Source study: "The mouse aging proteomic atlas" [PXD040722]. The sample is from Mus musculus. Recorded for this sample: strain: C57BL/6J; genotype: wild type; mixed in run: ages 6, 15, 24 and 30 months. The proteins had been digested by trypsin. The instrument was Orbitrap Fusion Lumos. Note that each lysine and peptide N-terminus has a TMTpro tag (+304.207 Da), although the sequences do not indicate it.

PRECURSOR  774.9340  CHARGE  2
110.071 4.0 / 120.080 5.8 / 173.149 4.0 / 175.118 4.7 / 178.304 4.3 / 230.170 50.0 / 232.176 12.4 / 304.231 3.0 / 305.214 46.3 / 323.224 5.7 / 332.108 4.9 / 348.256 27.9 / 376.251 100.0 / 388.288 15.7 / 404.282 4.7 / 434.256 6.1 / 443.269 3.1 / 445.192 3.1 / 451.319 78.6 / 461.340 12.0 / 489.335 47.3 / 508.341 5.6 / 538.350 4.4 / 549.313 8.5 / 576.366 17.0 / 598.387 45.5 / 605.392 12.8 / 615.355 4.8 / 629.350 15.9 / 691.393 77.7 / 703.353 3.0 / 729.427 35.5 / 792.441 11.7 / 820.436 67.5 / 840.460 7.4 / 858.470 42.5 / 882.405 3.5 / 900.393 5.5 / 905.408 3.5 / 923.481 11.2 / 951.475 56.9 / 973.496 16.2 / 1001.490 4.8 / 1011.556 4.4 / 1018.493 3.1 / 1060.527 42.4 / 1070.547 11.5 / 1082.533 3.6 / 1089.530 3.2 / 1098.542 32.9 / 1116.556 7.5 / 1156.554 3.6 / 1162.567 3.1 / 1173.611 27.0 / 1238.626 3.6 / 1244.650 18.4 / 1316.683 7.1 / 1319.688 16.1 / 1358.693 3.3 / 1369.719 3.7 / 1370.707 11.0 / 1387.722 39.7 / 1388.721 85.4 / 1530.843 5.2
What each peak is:
451.319  y1+
598.387  y2+
729.427  y3+
858.470  y4+
973.496  y5+
1060.527  y6+
1173.611  y7+
376.251  b1+
489.335  b2+
576.366  b3+
691.393  b4+
820.436  b5+
951.475  b6+
1098.542  b7+
840.460  y4-H2O+
348.256  a1+
461.340  a2+
792.441  a5+
923.481  a6+
1070.547  a7+
332.108  internal SDE
445.192  internal ISDE
120.080  imm. F
305.214  whole tag
Possible peptides:
1. AISDEMFK, probability 0.99
Modified residues: only the fixed ones
Molecular formula: C57[13C]14H115N11[15N]4O20S
Monoisotopic mass: 1547.8515 Da
Mass error: +1.3 ppm
Backbone bonds with an ion: 7 of 7
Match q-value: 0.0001
Source protein: Dystonin (Dst, Q91ZU6)
Species: Mus musculus
Order taken from the database: none